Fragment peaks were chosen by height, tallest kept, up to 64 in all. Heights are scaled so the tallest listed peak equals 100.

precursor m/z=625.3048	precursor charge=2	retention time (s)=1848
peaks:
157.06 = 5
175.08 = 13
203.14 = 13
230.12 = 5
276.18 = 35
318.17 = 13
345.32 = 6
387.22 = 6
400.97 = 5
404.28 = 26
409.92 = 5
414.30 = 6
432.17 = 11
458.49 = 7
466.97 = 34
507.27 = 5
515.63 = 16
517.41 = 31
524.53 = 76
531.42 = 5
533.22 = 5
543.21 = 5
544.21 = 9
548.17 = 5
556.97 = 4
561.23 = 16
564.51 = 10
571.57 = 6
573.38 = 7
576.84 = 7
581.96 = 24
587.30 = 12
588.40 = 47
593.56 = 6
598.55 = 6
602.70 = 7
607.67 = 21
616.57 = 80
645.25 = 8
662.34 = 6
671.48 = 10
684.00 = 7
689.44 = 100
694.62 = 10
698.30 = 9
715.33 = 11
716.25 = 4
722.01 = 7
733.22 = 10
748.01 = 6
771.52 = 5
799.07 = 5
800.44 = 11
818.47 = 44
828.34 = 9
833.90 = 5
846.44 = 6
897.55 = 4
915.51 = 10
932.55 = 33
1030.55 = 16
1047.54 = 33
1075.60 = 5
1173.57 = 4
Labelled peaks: 157.06 = y1-H2O; 175.08 = a2 or y1; 203.14 = b2; 276.18 = y2; 318.17 = b3; 345.32 = y6 2+; 387.22 = y3-NH3; 404.28 = y3; 409.92 = y7 2+; 432.17 = b4; 466.97 = y8 2+; 517.41 = y4; 524.53 = y9 2+; 533.22 = a5; 543.21 = b5-H2O; 544.21 = b5-NH3; 561.23 = b5; 581.96 = y10 2+; 588.40 = y5; 616.57 = prec-H2O 2+; 645.25 = b6-NH3; 662.34 = b6; 671.48 = y6-H2O; 689.44 = y6; 715.33 = b7-H2O; 733.22 = b7; 800.44 = y7-H2O; 818.47 = y7; 828.34 = b8-H2O; 846.44 = b8; 915.51 = y8-NH3; 932.55 = y8; 1030.55 = y9-NH3; 1047.54 = y9; 1075.60 = b10
Assignment: SDDNETALKTR
Confidence in the match: confident, 99%
Next best: none
Modified residues: none | Theoretical neutral mass: 1248.5946 Da | Mass error: +0.4 ppm | Bond coverage: 10 of 10 | Species: Pogona vitticeps | Measured neutral mass: 1248.595 Da

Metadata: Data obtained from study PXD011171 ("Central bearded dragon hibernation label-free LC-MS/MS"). Sample source (organism): Pogona vitticeps. For digestion, trypsin was used. The mass spectrometer was Orbitrap Fusion Lumos. Fragments were measured at unit resolution, so match them within 0.5 m/z.